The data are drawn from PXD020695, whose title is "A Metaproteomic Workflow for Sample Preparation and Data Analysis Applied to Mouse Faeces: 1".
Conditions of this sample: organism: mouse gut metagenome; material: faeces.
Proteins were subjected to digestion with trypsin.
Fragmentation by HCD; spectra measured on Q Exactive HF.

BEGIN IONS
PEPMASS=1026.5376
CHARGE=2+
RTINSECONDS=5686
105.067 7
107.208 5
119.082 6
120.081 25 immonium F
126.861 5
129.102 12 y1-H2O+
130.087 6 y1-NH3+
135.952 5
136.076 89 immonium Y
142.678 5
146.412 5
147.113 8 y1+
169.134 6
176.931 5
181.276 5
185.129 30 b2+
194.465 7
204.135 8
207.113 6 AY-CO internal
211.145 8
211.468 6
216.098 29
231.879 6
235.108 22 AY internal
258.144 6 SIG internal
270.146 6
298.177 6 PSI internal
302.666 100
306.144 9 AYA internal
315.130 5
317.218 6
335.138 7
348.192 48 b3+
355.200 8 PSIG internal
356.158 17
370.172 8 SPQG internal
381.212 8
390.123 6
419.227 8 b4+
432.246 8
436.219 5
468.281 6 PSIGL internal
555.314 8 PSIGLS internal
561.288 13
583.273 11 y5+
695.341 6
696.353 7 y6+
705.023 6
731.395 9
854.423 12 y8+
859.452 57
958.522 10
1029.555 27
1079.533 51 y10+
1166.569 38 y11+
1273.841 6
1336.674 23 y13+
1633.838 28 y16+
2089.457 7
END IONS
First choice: LAYAPSIGLSPQGTISSFDK (confidence 0.99)
Mods: none
Precursor mass error: +1.5 ppm
Cleavages seen: 10 of 19
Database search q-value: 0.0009
Neutral mass: 2051.061 Da
Residues whose order the peaks leave open: L1-A2, P5-I7, G8-L9, P11-Q12, G13-T14, S16-D19
Further peaks fit a co-eluting peptide: TQSAFSDDGLAVGAGLEDLGK, 2+, precursor 1026.01. Ions: y2+ = 204.135; y3+ = 317.218; y4+ = 432.246; y5+ = 561.288; y7+ = 731.395; y9+ = 859.452; y10+ = 958.522; y11+ = 1029.555